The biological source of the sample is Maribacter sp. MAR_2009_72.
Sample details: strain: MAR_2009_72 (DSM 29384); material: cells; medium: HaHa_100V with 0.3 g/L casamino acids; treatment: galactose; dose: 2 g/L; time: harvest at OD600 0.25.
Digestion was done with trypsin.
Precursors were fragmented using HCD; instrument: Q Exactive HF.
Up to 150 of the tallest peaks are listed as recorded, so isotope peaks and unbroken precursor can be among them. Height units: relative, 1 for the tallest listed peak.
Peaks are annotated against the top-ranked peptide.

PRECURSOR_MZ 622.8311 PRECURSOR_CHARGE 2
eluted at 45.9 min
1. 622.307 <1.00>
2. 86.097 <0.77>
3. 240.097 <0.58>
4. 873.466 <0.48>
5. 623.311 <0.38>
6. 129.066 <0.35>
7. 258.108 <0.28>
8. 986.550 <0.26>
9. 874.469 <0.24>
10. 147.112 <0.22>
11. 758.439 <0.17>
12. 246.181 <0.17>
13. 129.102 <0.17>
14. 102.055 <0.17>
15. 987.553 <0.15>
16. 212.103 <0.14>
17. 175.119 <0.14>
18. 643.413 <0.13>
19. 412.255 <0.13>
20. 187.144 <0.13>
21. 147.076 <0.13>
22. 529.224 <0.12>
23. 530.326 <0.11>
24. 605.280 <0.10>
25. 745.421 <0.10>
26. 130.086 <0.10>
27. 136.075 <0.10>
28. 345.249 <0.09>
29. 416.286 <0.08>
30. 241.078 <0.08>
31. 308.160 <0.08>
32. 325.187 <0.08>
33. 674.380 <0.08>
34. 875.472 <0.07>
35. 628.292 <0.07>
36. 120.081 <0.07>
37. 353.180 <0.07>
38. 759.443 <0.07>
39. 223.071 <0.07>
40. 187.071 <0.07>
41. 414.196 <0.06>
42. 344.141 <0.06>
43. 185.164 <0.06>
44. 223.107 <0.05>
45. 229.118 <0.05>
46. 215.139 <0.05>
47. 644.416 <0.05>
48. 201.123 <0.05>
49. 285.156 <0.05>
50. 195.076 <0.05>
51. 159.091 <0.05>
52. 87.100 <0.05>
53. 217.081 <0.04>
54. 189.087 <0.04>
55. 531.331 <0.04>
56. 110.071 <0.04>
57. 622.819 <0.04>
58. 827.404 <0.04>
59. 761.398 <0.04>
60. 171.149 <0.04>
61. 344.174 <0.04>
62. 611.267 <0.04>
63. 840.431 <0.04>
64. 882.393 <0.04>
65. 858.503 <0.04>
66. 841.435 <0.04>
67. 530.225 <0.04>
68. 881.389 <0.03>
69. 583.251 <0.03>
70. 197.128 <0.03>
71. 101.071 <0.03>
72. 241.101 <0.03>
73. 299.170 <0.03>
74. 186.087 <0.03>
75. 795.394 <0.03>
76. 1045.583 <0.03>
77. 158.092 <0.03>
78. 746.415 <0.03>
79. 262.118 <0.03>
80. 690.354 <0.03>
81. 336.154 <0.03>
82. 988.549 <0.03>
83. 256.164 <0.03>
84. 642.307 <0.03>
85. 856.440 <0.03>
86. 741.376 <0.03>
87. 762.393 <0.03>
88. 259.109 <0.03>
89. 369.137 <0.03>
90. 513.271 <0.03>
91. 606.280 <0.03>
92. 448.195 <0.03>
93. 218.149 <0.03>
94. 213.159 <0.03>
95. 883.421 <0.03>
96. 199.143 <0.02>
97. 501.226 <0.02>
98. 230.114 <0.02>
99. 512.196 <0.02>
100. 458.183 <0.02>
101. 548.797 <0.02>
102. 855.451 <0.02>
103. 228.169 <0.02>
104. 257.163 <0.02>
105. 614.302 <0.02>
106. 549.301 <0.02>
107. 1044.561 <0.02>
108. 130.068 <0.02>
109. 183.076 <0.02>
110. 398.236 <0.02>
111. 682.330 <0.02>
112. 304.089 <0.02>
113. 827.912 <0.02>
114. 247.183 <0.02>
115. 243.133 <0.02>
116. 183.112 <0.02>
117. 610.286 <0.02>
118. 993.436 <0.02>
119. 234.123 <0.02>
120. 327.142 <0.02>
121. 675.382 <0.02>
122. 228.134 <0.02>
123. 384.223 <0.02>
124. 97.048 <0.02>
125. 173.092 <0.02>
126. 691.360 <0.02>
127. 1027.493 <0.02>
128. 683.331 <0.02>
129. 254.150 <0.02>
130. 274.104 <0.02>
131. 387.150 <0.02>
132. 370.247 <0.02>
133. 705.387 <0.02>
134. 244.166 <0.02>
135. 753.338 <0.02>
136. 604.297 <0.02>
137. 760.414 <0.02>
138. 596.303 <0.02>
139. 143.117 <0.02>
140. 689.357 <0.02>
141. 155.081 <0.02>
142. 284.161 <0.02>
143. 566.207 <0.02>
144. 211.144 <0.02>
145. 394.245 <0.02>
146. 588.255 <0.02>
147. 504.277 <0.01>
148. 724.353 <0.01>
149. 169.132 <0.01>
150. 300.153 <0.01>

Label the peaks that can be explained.
  175.119 y1+ +R
  504.277 y4+ +TVE
  674.380 y6+ +GL
  745.421 y7+ +A
  858.503 y8+ +I
  1044.561 y10+ +GE
  258.108 b3+ +EAG
  387.150 b4+ +E
  628.292 b7+ +IAG
  741.376 b8+ +L
  158.092 y1-NH3+
  183.076 b2-H2O+
  240.097 b3-H2O+
  369.137 b4-H2O+
  610.286 b7-H2O+
  102.055 a1+
  173.092 a2+
  230.114 a3+
  300.153 int(GEI)
  86.097 imm(L/I)
  87.100 imm(L/I) isotope
  241.101 b3-H2O+ isotope
  259.109 b3+ isotope
  675.382 y6+ isotope

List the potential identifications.
1. EAGEIAGLTVER [good, 90%]
Apparently also in the isolation window: EQIDDLNAVVK (2+, m/z 622.33): y1+ 147.112, y2+ 246.181, y3+ 345.249, y4+ 416.286, y5+ 530.326, y6+ 643.413, y7+ 758.439, y8+ 873.466, y9+ 986.550